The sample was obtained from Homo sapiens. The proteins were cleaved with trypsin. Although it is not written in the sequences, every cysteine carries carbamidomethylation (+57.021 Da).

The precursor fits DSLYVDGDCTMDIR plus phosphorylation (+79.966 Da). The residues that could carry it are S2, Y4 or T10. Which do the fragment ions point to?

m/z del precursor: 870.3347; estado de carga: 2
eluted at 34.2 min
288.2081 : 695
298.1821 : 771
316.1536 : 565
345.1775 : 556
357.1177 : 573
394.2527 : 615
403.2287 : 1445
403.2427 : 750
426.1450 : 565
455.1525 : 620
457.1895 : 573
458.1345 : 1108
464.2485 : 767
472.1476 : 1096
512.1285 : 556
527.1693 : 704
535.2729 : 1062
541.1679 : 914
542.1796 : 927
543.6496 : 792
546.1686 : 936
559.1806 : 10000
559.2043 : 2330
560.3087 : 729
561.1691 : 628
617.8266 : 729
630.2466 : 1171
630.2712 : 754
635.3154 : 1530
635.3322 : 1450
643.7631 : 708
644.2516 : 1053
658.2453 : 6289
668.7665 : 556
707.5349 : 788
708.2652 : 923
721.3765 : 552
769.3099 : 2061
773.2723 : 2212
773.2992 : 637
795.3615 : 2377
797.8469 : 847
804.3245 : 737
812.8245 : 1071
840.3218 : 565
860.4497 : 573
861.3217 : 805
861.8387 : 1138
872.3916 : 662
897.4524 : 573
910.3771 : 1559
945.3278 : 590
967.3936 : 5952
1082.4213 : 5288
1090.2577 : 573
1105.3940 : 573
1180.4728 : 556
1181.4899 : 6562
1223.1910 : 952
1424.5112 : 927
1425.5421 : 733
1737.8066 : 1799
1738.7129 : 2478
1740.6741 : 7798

Y4 accounts for b3 at 316.1536, y12²⁺ at 769.3099 and y11 at 1424.5112, which S2 cannot do. Y4, not T10, is consistent with b4 at 559.1806, b5 at 658.2453 and y10 at 1181.4899. Answer: Y4 (DSLY(ph)VDGDCTMDIR).

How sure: firm, 99%
Fragment assignments: y2 = 288.2081 | b3 = 316.1536 | internal LY(ph) = 357.1177 | y3 = 403.2287 | internal Y(ph)VD = 458.1345 | b4-H2O = 541.1679 | b4 = 559.1806 | y5 = 635.3154 | b5 = 658.2453 | y12²⁺ = 769.3099 | b6 = 773.2723 | y6 = 795.3615 | y13-NH3²⁺ = 804.3245 | y13²⁺ = 812.8245 | p-H2O²⁺ = 861.3217 | p-NH3²⁺ = 861.8387 | y7 = 910.3771 | b8 = 945.3278 | y8 = 967.3936 | y9 = 1082.4213 | y10 = 1181.4899 | y11 = 1424.5112